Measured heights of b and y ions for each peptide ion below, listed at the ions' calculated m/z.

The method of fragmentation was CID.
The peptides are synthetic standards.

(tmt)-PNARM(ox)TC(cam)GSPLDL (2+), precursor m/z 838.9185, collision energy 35
457.27|8 "y4"
610.79|8 "b9++"
715.86|12 "b11++"
773.37|100 "b12++"
1220.57|4 "b9"

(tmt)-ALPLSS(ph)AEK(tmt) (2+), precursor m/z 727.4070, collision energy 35
301.21|52 "b1"
376.28|96 "y1"
414.29|100 "b2"
415.70|22 "y5++"
472.24|5 "y6++"
505.32|12 "y2"
511.34|8 "b3"
520.76|4 "y7++"
576.36|60 "y3"
577.31|24 "y8++"
624.43|40 "b4"
711.46|29 "b5"
743.35|8 "y4"
830.39|6 "y5"
878.46|2 "b6"
943.47|48 "y6"
949.50|3 "b7"
1040.52|68 "y7"
1078.54|29 "b8"
1153.61|4 "y8"

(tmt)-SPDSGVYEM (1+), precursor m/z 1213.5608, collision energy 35
414.26|1 "b2"
529.28|59 "b3"
598.25|1 "y5"
616.31|11 "b4"
673.34|25 "b5"
685.29|1 "y6"
772.40|55 "b6"
800.31|11 "y7"
897.37|40 "y8"
935.47|48 "b7"
1064.51|100 "b8"

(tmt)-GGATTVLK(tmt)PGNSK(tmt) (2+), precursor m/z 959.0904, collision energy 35
344.21|1 "b2"
376.28|2 "y1"
415.25|2 "b3"
463.31|3 "y2"
516.30|5 "b4"
544.85|2 "y6++"
577.35|3 "y3"
593.88|5 "b8++"
601.39|2 "y7++"
617.35|13 "b5"
634.37|3 "y4"
650.92|2 "y8++"
701.45|3 "y9++"
716.41|16 "b6"
727.94|2 "b11++"
731.42|100 "y5"
751.97|2 "y10++"
771.46|1 "b12++"
787.49|1 "y11++"
816.00|3 "y12++"
829.50|18 "b7"
1088.68|18 "y6"
1186.76|64 "b8"
1201.77|14 "y7"
1300.84|5 "y8"
1401.88|3 "y9"
1454.87|3 "b11"
1502.93|3 "y10"
1541.91|2 "b12"

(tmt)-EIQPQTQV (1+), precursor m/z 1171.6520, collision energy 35
359.21|8 "b1"
472.30|18 "b2"
572.30|26 "y5"
600.36|100 "b3"
697.41|2 "b4"
700.36|3 "y6"
813.45|1 "y7"
825.47|21 "b5"
926.51|23 "b6"
1054.57|44 "b7"

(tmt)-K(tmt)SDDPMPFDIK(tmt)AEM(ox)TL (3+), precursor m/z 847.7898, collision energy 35
395.25|18 "b3++"
452.76|100 "b4++"
501.29|3 "b5++"
566.81|12 "b6++"
587.43|3 "b1"
615.33|1 "b7++"
674.46|2 "b2"
688.87|3 "b8++"
705.38|7 "y10++"
746.38|23 "b9++"
770.90|18 "y11++"
789.49|5 "b3"
802.92|5 "b10++"
819.43|28 "y12++"
904.51|8 "b4"
934.45|2 "y14++"
937.52|3 "y6"
977.97|1 "y15++"
981.55|8 "b11++"
1017.07|4 "b12++"
1050.61|6 "y7"
1081.59|3 "b13++"
1132.61|10 "b6"
1155.11|1 "b14++"
1165.63|2 "y8"
1409.75|5 "y10"
1637.85|14 "y12"
1752.88|1 "y13"

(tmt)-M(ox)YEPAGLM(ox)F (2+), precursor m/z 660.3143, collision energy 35
313.12|47 "y2"
377.21|4 "b1"
426.21|9 "y3"
483.23|24 "y4"
540.27|9 "b2"
554.26|9 "y5"
669.31|76 "b3"
780.36|4 "y7"
837.40|51 "b5"
894.42|22 "b6"
943.42|2 "y8"
1007.51|100 "b7"
1154.54|2 "b8"

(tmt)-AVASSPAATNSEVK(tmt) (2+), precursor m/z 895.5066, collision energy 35
301.21|21 "b1"
376.28|24 "y1"
400.28|33 "b2"
471.31|37 "b3"
475.34|24 "y2"
558.34|37 "b4"
573.32|4 "y9++"
604.39|7 "y3"
616.84|3 "y10++"
645.38|60 "b5"
691.42|11 "y4"
695.87|1 "y12++"
745.41|1 "y13++"
805.46|13 "y5"
813.47|14 "b7"
884.50|12 "b8"
906.51|18 "y6"
977.55|15 "y7"
985.55|7 "b9"
1048.58|8 "y8"
1099.59|7 "b10"
1145.64|100 "y9"
1186.63|4 "b11"
1232.67|25 "y10"
1315.67|18 "b12"
1319.70|35 "y11"
1390.74|36 "y12"
1414.74|17 "b13"
1489.81|15 "y13"